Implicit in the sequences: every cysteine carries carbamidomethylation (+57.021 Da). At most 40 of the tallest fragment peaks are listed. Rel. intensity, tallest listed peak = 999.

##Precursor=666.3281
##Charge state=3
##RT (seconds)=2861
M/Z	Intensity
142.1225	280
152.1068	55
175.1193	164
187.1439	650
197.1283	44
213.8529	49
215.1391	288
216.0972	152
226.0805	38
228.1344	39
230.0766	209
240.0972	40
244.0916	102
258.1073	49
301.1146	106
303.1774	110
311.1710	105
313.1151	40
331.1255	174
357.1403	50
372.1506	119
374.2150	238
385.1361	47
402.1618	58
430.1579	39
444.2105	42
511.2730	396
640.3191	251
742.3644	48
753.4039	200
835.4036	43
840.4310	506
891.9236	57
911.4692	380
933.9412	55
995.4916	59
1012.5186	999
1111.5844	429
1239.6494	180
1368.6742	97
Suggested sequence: ITNDANEQVTASLEHAQR 99%
Elemental formula: C81H133N27O32; Calculated monoisotopic mass: 1995.9610 Da; Backbone bonds with an ion: 14 of 17; Stretches of unproven order: I1-T2, N3-D4, A5-N6
Peak labels:
175.1193  y(1)
187.1439  a(2)
197.1283  b(2)-H2O
215.1391  b(2)
216.0972  int TN
226.0805  int NE-H2O
228.1344  int QV
230.0766  int ND
240.0972  int EQ-H2O
244.0916  int NE
258.1073  int EQ
301.1146  int NDA
303.1774  y(2)
311.1710  b(3)-H2O
313.1151  int TND-H2O
331.1255  int TND
372.1506  int NEQ
374.2150  y(3)
402.1618  int TNDA
430.1579  int DANE
444.2105  b(4)
511.2730  y(4)
640.3191  y(5)
753.4039  y(6)
840.4310  y(7)
891.9236  y(16)^2
911.4692  y(8)
933.9412  y(17)-NH3^2
995.4916  y(9)-NH3
1012.5186  y(9)
1111.5844  y(10)
1239.6494  y(11)
1368.6742  y(12)

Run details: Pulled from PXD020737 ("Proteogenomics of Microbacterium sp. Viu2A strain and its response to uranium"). Sample source (organism): Microbacterium sp. Sample details: strain: Viu2A. Proteins were proteolysed with trypsin. MS instrument: Q Exactive HF.